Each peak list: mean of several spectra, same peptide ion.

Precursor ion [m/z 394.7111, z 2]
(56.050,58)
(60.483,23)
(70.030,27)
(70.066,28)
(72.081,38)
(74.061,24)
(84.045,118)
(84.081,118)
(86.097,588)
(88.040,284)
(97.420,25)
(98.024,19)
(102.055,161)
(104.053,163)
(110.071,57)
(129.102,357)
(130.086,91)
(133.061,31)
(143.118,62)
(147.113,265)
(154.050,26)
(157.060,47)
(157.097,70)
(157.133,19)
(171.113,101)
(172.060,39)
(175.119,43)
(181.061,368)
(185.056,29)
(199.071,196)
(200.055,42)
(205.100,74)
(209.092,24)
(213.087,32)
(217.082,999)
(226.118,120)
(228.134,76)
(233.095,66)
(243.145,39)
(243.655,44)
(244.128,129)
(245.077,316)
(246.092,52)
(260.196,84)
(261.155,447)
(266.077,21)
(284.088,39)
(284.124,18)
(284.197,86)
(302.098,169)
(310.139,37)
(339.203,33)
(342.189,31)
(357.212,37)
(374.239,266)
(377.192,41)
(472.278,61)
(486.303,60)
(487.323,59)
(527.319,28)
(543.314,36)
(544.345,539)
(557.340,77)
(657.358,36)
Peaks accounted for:
217.082: a2
86.097: imm. L/I
544.345: y5
261.155: y2
129.102: y1-H2O
245.077: b2
88.040: a1
374.239: y3
147.113: y1
302.098: b3
102.055: imm. E
244.128: y2-NH3
84.081: imm. K-NH3
84.045: imm. E-H2O
171.113: int(GL)
130.086: y1-NH3
284.197: int(GLL)
228.134: int(LN)
143.118: int(GL-CO)
487.323: y4
284.088: b3-H2O
243.145: y2-H2O
357.212: y3-NH3
527.319: y5-NH3
Putative peptide: DEGLLNK, 99%
Share of listed intensity explained: 70%
Backbone bonds with an ion: 5 of 6
Protein's organism: Escherichia coli
Order not shown by the fragments: D1-E2

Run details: Sampled organism(s): Escherichia coli. Tandem mass spectra were obtained by HCD.